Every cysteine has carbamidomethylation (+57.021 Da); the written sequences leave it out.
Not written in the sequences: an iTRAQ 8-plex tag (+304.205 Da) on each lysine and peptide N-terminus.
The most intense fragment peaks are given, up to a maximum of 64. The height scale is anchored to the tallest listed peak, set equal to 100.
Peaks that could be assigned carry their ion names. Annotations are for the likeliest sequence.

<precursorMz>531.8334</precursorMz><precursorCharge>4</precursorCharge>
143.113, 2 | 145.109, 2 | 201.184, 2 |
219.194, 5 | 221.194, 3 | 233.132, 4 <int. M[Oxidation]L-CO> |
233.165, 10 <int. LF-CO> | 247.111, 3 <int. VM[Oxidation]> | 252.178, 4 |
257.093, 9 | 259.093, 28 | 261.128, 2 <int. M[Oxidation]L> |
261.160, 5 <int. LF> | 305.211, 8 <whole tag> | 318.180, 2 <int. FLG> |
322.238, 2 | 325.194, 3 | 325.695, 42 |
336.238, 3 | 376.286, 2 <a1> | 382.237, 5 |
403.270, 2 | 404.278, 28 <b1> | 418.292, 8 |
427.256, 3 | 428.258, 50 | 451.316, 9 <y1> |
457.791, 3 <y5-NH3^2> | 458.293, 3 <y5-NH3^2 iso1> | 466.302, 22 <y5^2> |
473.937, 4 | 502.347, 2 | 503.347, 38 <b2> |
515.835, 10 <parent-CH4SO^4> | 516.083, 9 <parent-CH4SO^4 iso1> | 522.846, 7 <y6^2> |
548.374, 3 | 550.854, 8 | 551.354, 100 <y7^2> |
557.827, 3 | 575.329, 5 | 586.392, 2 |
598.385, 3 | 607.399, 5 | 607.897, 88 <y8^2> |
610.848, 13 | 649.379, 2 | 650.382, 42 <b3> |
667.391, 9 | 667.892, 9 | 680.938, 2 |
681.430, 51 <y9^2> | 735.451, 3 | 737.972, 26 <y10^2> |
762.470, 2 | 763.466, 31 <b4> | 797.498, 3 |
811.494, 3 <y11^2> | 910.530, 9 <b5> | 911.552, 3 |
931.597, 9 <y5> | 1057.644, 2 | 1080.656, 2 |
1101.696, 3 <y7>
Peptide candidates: {"VVM[Oxidation]LFLGLPNIRK": 0.99}
PTMs: oxidation on M3; Molecular formula: C85[13C]14H170N24[15N]2O22S; Monoisotopic mass: 2123.3114 Da; Explained intensity: 67%; Bond coverage: 9 of 12; Protein match: aspartate--tRNA ligase (PTTT1_LOCUS7921, A0A8J9TF93); Protein positions: 554-566; Neutral mass: 2123.304 Da; Residues the ladder does not order: P9-R12

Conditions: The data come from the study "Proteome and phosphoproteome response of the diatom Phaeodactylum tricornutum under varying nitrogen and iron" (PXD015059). This sample is of Phaeodactylum tricornutum origin. Sample details: material: cells. Peptides were generated by digestion with trypsin. The experiment used LTQ Orbitrap Velos as its mass spectrometer.